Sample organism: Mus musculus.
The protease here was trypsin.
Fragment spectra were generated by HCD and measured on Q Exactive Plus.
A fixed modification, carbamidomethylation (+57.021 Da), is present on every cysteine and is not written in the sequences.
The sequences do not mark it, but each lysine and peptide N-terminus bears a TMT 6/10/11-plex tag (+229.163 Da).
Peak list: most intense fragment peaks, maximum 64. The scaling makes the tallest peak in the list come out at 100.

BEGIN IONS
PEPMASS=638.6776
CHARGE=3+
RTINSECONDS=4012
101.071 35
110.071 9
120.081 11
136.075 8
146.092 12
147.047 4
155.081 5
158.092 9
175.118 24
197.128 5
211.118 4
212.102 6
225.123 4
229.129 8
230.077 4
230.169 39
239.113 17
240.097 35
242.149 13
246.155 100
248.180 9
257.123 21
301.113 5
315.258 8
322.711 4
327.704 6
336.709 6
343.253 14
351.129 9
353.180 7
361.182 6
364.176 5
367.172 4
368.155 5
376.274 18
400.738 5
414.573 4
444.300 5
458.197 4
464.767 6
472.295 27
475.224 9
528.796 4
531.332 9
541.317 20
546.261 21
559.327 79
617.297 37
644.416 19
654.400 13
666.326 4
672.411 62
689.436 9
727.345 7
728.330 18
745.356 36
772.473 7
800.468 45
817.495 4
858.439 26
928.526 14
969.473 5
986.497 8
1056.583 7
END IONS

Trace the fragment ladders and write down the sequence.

Precursor at m/z 638.6776 and 3+, hence neutral mass 1913.011 Da.

y ladder, read from the C-terminal end, beginning with water plus a proton (19.018):
y1 175.118: +156.100 = R
y2 246.155: +71.037 = A
y3 361.182: +115.027 = D
y4 475.224: +114.042 = N
y5 546.261: +71.037 = A
y6 617.297: +71.036 = A
y7 745.356: +128.059 = Q
y8 858.439: +113.083 = L/I
y9 986.497: +128.058 = Q
What is left from the last y ion to MH+: 927.52 = residues not identified by this step

Series: b; read from: N-terminus; start: a proton (1.007):
b1 343.253: +342.246 = L/I with the terminal +229.16
b2 472.295: +129.042 = E
b3 559.327: +87.032 = S
b4 672.411: +113.084 = L/I
b5 800.468: +128.057 = Q
b6 928.526: +128.058 = Q
b7 1056.583: +128.057 = Q

LESLQQQLQAANDAR, calculated mass 1913.017 Da, is the peptide that was matched. Note that the steps do not separate L from I.

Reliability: near certain, 99%
Annotated peaks:
* 101.07 = imm. Q
* 158.09 = y1-NH3+
* 175.12 = y1+
* 229.13 = y2-NH3+
* 230.08 = ND internal
* 230.17 = whole tag
* 242.15 = LQ internal
* 246.16 = y2+
* 257.12 = QQ internal
* 301.11 = AND internal
* 315.26 = a1+
* 343.25 = b1+
* 361.18 = y3+
* 364.18 = y7-H2O++
* 444.30 = a2+
* 458.20 = y4-NH3+
* 472.30 = b2+
* 475.22 = y4+
* 531.33 = a3+
* 541.32 = b3-H2O+
* 546.26 = y5+
* 559.33 = b3+
* 617.30 = y6+
* 644.42 = a4+
* 654.40 = b4-H2O+
* 672.41 = b4+
* 727.35 = y7-H2O+
* 728.33 = y7-NH3+
* 745.36 = y7+
* 772.47 = a5+
* 800.47 = b5+
* 858.44 = y8+
* 928.53 = b6+
* 969.47 = y9-NH3+
* 986.50 = y9+
* 1056.58 = b7+